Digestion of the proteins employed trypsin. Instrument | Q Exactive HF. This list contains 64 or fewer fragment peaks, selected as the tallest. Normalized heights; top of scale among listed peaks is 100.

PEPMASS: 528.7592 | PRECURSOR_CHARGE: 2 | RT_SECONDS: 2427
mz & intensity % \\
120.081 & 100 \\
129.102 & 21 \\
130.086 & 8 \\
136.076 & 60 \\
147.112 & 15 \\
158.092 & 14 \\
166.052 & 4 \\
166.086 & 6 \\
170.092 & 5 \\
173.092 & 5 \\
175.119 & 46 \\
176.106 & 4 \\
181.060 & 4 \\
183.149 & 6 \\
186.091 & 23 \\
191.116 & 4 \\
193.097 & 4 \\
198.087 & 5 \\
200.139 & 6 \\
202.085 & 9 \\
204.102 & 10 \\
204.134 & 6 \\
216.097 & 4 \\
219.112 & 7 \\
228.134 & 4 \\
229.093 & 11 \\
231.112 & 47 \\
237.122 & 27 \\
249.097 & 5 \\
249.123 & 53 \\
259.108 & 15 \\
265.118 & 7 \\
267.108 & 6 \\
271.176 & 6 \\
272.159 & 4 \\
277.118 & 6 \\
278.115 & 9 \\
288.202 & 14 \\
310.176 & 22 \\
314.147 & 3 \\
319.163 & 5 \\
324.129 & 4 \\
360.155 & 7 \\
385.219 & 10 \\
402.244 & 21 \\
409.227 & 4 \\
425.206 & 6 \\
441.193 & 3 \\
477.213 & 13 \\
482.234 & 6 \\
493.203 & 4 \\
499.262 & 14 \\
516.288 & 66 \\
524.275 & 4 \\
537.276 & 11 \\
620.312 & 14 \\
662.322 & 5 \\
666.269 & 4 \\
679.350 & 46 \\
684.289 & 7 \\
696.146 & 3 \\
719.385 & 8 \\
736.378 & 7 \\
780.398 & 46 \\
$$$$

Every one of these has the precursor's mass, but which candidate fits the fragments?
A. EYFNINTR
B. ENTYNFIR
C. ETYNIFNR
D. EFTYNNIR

Pick D, EFTYNNIR. Matched b and y ions by option: 1 for A, 2 for B, 1 for C and 7 for D.

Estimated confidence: high, 99%
Peak assignments:
ion	m/z
immonium F	120.081
immonium Y	136.076
y1-NH3	158.092
y1	175.119
int. NI-CO	200.139
int. NI	228.134
int. NN	229.093
int. TY-CO	237.122
a2	249.123
b2-H2O	259.108
int. TY	265.118
y2-NH3	271.176
b2	277.118
int. YN	278.115
y2	288.202
b3-H2O	360.155
y3-NH3	385.219
y3	402.244
int. TYNN	493.203
y4-NH3	499.262
y4	516.288
y5-NH3	662.322
y5	679.350
y6	780.398